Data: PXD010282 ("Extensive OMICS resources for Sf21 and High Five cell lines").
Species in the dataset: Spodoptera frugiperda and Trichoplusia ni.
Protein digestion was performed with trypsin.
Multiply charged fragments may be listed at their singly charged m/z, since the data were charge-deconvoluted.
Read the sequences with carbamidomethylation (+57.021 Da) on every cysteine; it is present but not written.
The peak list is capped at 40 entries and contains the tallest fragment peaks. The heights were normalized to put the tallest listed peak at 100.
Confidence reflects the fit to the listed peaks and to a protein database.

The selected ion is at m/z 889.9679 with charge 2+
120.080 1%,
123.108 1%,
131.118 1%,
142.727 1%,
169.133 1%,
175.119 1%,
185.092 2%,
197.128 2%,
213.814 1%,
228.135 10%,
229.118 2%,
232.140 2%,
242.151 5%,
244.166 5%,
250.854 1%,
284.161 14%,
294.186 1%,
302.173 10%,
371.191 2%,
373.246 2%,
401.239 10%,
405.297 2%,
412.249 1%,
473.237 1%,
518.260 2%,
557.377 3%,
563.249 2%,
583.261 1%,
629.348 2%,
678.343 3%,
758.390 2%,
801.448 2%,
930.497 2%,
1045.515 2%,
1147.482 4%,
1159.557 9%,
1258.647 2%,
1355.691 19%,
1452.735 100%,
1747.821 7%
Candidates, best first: {"LNVPPVNDEEDVIIGR": "confident"}
Elemental formula: C77H127N21O27
Error: +0.1 ppm
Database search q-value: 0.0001
Species: Trichoplusia ni
Interpreted peaks:
169.133  internal VP-CO
175.119  y1
197.128  internal VP
228.135  b2
232.140  y2
557.377  y5
678.343  y12 2+
801.448  y7
930.497  y8
1045.515  y9
1159.557  y10
1258.647  y11
1355.691  y12
1452.735  y13